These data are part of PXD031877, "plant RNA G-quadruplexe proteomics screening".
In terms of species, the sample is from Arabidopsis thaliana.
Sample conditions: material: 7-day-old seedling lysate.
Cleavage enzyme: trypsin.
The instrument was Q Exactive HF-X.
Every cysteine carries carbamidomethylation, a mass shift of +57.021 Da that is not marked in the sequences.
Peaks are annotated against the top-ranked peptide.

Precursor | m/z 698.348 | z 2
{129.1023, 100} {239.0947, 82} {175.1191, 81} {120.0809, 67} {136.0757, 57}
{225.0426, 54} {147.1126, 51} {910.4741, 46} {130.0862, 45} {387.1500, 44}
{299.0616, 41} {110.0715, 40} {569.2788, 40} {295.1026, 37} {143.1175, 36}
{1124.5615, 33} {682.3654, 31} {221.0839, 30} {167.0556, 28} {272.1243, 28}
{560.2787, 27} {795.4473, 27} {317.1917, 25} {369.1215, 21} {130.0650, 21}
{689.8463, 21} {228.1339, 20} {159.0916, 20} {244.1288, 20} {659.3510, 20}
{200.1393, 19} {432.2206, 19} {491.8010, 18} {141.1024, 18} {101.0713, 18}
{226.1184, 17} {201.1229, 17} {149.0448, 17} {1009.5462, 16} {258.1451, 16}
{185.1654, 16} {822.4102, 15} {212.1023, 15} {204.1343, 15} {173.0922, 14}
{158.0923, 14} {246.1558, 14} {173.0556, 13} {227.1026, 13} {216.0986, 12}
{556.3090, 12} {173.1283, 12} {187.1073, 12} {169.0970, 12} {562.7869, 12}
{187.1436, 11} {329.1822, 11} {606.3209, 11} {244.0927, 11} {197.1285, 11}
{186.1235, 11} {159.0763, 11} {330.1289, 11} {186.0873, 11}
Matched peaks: {"175.1191": "y_1 +R", "246.1558": "y_2 +A", "317.1917": "y_3 +A", "432.2206": "y_4 +D", "569.2788": "y_5 +H", "682.3654": "y_6 +L", "795.4473": "y_7 +L", "910.4741": "y_8 +D", "1009.5462": "y_9 +V", "1124.5615": "y_10 +D", "562.7869": "y_10(2+)", "173.0556": "b_2 +DG", "272.1243": "b_3 +V", "387.1500": "b_4 +D", "158.0923": "y_1-17", "244.1288": "a_3", "330.1289": "internal DVD", "110.0715": "Imm-H"}
Rank 1: DGVDVDLLHDAAR
Match probability: 99%
Other possibilities: nothing close
PTMs: none
Chemical formula: C58H94N18O22
Cleavages seen: 11 of 12
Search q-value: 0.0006
Protein: Sm-like protein LSM2 (LSM2, Q1H595)
Location: 75-87
Measured neutral mass: 1394.681 Da
Residues whose order the peaks leave open: D1-G2